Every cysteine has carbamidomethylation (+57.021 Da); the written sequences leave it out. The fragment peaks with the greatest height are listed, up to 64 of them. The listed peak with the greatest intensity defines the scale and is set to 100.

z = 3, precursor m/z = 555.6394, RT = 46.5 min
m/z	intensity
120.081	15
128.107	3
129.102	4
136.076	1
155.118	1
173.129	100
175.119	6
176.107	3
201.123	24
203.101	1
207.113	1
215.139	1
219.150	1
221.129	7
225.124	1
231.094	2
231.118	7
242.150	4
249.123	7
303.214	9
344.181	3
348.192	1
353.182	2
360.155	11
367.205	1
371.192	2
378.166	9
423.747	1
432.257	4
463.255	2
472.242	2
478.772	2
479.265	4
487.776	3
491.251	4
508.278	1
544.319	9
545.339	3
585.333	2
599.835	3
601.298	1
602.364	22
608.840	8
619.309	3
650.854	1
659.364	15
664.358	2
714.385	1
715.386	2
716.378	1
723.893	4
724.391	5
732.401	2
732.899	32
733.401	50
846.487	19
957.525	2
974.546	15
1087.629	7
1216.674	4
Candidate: TVFTELQLMGLEKR - 0.99
Chemical formula: C74H125N19O22S | Calculated monoisotopic mass: 1663.8967 Da | Explained intensity: 91% | Precursor neutral mass: 1663.896 Da | Order not fixed by the main ion series: T1-V2
Explained peaks: imm(F) (120.081) | a2 (173.129) | y1 (175.119) | b2 (201.123) | int. FT-CO (221.129) | int. LQ (242.150) | int. FT (249.123) | y2 (303.214) | int. TEL (344.181) | b3 (348.192) | int. ELQ-H2O (353.182) | int. FTE-H2O (360.155) | y6++ (367.205) | int. ELQ (371.192) | int. FTE (378.166) | y7++ (423.747) | y3 (432.257) | int. TELQ (472.242) | y8-H2O++ (478.772) | y8-NH3++ (479.265) | y8++ (487.776) | int. FTEL (491.251) | y9++ (544.319) | y4 (545.339) | y5-NH3 (585.333) | y10-H2O++ (599.835) | y5 (602.364) | y10++ (608.840) | y11-NH3++ (650.854) | y11++ (659.364) | y6-H2O (715.386) | y6-NH3 (716.378) | y12-H2O++ (723.893) | y12-NH3++ (724.391) | y12++ (732.899) | y6 (733.401) | y7 (846.487) | y8-NH3 (957.525) | y8 (974.546) | y9 (1087.629) | y10 (1216.674)

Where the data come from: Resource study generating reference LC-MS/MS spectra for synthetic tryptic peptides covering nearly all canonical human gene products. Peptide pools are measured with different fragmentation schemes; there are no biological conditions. MS/MS fragmentation: HCD. No biological sample was used; the peptides were synthesised.